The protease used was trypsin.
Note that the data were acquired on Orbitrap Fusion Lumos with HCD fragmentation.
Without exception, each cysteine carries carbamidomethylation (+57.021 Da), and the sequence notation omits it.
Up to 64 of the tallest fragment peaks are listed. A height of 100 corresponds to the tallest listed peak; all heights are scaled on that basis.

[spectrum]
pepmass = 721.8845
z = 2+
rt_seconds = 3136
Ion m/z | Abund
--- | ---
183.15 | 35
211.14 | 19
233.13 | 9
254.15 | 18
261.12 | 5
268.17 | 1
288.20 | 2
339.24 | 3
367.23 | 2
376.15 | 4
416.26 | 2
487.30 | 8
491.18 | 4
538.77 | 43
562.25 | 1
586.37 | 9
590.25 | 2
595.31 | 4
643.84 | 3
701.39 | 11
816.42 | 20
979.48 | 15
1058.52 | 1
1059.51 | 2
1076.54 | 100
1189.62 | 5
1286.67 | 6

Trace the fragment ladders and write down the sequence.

The precursor has m/z 721.8845 and charge 2+, which gives a neutral mass of 1441.754 Da.

y ions read from the C-terminal end; the starting point is water plus a proton (19.018):
y2 288.20: +269.18 = a gap, perhaps L/I + R
y3 416.26: +128.06 = Q
y4 487.30: +71.04 = A
y5 586.37: +99.07 = V
y6 701.39: +115.02 = D
y7 816.42: +115.03 = D
y8 979.48: +163.06 = Y
y9 1076.54: +97.06 = P
y10 1189.62: +113.08 = L/I
y11 1286.67: +97.05 = P
Between the last y ion and the whole peptide (MH+): 156.09 = a gap, perhaps R, or G + V

b series (read from the N-terminus; start 1.007, a proton):
b? 254.15: +253.14 = a gap, perhaps P + R
b? 367.23: +113.08 = L/I

These singly charged ions give only part of the sequence: [156.09 Da]PLPYDDVAQ[269.18 Da]. L stands for leucine or isoleucine, which have the same mass.

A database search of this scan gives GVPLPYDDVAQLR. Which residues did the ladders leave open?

GV accounts for the 156.09 gap (calc. 156.090).
LR accounts for the 269.18 gap (calc. 269.185).
Total: 1441.757 Da calculated, 1441.754 Da from the precursor.

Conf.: 0.99
Fragment ions:
1076.54	y9+
538.77	y9++
183.15	int. PL-CO
816.42	y7+
211.14	int. PL
254.15	b3+
979.48	y8+
701.39	y6+
586.37	y5+
233.13	int. PY-CO
487.30	y4+
1286.67	y11+
1189.62	y10+
261.12	int. PY
376.15	int. PYD
595.31	y10++
491.18	int. PYDD
339.24	a4+
643.84	y11++
367.23	b4+
288.20	y2+
590.25	int. PYDDV
416.26	y3+
1059.51	y9-NH3+
1058.52	y9-H2O+